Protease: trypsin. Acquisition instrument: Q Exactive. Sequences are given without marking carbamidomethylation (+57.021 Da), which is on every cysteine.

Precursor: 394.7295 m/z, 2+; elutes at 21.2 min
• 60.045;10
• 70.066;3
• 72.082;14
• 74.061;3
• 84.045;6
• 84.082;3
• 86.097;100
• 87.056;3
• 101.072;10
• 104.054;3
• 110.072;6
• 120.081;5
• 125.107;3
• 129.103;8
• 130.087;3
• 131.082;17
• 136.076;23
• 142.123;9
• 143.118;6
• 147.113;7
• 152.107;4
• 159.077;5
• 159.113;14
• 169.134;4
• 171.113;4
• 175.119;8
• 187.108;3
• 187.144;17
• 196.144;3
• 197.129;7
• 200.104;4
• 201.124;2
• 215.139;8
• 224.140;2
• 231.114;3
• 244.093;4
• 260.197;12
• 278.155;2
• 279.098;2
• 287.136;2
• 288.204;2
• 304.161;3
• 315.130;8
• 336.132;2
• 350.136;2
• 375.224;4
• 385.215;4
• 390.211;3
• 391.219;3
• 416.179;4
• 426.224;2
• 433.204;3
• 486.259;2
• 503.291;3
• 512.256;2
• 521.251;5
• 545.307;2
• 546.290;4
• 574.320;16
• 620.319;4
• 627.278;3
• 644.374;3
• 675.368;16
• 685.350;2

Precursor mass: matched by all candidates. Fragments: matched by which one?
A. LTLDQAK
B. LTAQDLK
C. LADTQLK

The answer is B.

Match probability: 99%
Labelled peaks: 147.113: y(1) +K; 260.197: y(2) +L; 375.224: y(3) +D; 574.320: y(5) +AQ; 675.368: y(6) +T; 215.139: b(2) +LT; 129.103: y(1)-18; 130.087: y(1)-17; 486.259: y(4)-17; 197.129: b(2)-18; 187.144: a(2); 200.104: internal AQ; 244.093: internal QD; 315.130: internal AQD; 416.179: internal TAQD; 74.061: imm(T); 84.045: imm(Q-17); 84.082: imm(K-17); 86.097: imm(L/I); 101.072: imm(Q)